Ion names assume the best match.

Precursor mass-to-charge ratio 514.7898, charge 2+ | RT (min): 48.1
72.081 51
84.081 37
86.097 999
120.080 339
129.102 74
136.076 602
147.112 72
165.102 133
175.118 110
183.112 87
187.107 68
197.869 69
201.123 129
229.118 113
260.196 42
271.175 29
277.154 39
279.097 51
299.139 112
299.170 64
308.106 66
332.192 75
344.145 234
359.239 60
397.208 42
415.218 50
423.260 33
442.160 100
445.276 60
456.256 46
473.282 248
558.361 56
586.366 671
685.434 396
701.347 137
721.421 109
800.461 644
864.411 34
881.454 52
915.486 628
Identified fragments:
* 72.081 = immonium V
* 86.097 = immonium L/I
* 175.118 = y1
* 201.123 = a2
* 229.118 = b2
* 271.175 = y2-NH3
* 299.170 = int(INA)
* 344.145 = b3
* 359.239 = y3
* 456.256 = y4-NH3
* 473.282 = y4
* 586.366 = y5
* 685.434 = y6
* 800.461 = y7
* 915.486 = y8
Shortlist:
#1 IDDVINAIR (prob. 99%)
Calculated monoisotopic mass: 1027.5662 Da | Error: -1.1 ppm | Matched intensity: 64% | Protein match: T-complex protein 1 subunit delta (G4VHD9) | Position in protein: 529-537 | Measured neutral mass: 1027.565 Da | Order not fixed by the main ion series: A7-I8
Looks chimeric with: FC[Carbamidomethyl]YLLGQK, 2+, precursor 514.77. Ions: y1 147.112, b2 308.106, y3 332.192, y4 445.276, y5 558.361, y6 721.421, y7 881.454

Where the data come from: Sample from Schistosoma mansoni. Sample details: material: esophageal fragment of adult worm; time: adult, 45 days after mouse infection. Protease: trypsin. Measurements were performed with Q Exactive HF as the instrument.